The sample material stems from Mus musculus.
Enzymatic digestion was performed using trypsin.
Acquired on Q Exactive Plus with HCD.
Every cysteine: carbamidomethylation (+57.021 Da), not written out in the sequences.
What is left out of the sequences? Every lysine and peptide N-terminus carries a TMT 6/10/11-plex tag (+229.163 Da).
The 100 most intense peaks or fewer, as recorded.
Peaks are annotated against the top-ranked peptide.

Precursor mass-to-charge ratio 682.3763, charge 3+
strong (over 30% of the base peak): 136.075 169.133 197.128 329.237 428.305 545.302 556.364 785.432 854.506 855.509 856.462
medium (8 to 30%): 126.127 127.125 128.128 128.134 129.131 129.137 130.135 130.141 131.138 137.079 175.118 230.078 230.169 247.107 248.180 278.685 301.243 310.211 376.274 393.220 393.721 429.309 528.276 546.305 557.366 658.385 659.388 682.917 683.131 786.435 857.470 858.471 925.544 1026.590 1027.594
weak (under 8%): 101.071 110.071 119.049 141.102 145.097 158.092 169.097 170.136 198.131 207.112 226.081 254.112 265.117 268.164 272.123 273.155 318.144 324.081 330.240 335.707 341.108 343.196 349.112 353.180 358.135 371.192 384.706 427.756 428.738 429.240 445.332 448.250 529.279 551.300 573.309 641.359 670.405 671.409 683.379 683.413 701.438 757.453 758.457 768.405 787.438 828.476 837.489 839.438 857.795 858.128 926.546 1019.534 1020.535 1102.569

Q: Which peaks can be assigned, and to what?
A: 101.07 [immonium Q]; 126.13 [tag reporter]; 127.13 [tag reporter]; 128.13 [tag reporter]; 128.13 [tag reporter]; 129.13 [tag reporter]; 129.14 [tag reporter]; 130.14 [tag reporter]; 130.14 [tag reporter]; 131.14 [tag reporter]; 136.08 [immonium Y]; 137.08 [immonium Y 13C]; 141.10 [internal AP-CO]; 158.09 [y1-NH3]; 169.10 [internal AP]; 169.13 [internal PV-CO]; 170.14 [internal PV-CO 13C]; 175.12 [y1]; 197.13 [internal PV]; 198.13 [internal PV 13C]; 230.08 [internal ND]; 230.17 [tag ion]; 247.11 [internal YT-H2O]; 254.11 [internal PSS-H2O]; 265.12 [internal YT]; 268.16 [internal APV]; 272.12 [internal PSS]; 273.16 [y5^2]; 301.24 [a1]; 310.21 [internal PVL]; 329.24 [b1]; 330.24 [b1 13C]; 358.14 [internal QND]; 371.19 [internal PSSV]; 427.76 [y8^2]; 428.31 [b2]; 429.31 [b2 13C]; 448.25 [y4]; 528.28 [y5-NH3]; 529.28 [y5-NH3 13C]; 545.30 [y5]; 546.31 [y5 13C]; 556.36 [b3]; 557.37 [b3 13C]; 641.36 [y6-NH3]; 658.39 [y6]; 659.39 [y6 13C]; 670.41 [b4]; 671.41 [b4 13C]; 757.45 [y7]; 758.46 [y7 13C]; 768.41 [b5-NH3]; 785.43 [b5]; 786.44 [b5 13C]; 787.44 [b5 13C2]; 828.48 [a6]; 839.44 [b6-NH3]; 854.51 [y8]; 855.51 [y8 13C]; 856.46 [b6]; 857.47 [b6 13C]; 858.47 [b6 13C2]; 925.54 [y9]; 926.55 [y9 13C]; 1019.53 [b7]; 1020.54 [b7 13C]; 1026.59 [y10]; 1027.59 [y10 13C]; 1102.57 [b8-H2O]

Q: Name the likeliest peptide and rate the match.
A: VVQNDAYTAPVLPSSVR - 99%